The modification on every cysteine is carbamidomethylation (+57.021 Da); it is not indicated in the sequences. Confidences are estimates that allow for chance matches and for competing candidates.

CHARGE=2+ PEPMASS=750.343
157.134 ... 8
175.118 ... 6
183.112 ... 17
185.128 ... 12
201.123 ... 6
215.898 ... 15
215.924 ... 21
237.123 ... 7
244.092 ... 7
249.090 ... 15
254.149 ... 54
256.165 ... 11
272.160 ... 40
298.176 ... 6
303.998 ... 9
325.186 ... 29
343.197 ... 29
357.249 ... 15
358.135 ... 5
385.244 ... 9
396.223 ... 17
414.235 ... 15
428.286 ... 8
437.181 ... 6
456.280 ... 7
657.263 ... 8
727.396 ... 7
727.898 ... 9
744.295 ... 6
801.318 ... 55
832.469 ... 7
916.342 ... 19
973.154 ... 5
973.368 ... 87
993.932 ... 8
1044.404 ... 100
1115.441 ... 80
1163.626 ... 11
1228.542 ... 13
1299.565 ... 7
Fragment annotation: -
Best hit: unassigned
Observed mass: 1498.671 Da

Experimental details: The sample derives from Bos taurus. Sample details: material: testes parenchyma. The protein sample was treated with trypsin for digestion. How were the spectra acquired? On Q Exactive, using HCD.